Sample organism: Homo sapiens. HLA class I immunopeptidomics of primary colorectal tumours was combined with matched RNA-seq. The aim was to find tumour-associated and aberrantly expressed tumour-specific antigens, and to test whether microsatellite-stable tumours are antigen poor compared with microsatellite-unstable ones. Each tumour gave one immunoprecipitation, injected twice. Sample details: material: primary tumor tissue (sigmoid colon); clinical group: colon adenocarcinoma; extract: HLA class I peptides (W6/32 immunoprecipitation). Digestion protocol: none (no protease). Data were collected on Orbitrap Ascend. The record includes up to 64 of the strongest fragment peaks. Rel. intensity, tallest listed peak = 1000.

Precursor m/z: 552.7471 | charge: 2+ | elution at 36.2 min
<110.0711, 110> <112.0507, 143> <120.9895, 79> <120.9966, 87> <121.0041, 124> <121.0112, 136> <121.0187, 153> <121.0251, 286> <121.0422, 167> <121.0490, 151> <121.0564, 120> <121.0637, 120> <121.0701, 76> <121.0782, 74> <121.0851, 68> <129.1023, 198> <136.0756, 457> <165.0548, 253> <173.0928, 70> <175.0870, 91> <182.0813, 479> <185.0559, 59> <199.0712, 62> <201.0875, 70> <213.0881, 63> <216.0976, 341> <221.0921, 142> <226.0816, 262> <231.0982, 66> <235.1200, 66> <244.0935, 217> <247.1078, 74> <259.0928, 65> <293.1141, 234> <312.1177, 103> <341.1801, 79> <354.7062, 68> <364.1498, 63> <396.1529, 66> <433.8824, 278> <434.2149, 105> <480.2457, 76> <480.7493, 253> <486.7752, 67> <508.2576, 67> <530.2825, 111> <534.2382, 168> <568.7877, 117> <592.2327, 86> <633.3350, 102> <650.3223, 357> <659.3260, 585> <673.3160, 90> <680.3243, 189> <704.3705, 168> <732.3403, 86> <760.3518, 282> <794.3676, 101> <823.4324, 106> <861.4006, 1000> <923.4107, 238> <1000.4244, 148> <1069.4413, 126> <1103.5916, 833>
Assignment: NETSKYAEY (prob. 0.99)
Molecular formula: C48H69N11O19 | Monoisotopic mass: 1103.4771 Da | Precursor mass error: +2.3 ppm | Explained intensity: 34% | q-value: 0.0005 | Protein: Telomere-associated protein RIF1 (RIF1, Q5UIP0) | Protein positions: 1654-1662 | Organism: Homo sapiens | Observed mass: 1103.480 Da | Order not shown by the fragments: N1-E2, K5-A7
Fragment annotation: 861.4006 -> y7, 182.0813 -> y1, 136.0756 -> imm(Y), 216.0976 -> a2, 760.3518 -> y6, 226.0816 -> b2-H2O, 923.4107 -> b8, 293.1141 -> y2-H2O, 244.0935 -> b2, 794.3676 -> b7, 673.3160 -> y5, 480.2457 -> internal TSKY, 364.1498 -> y3-H2O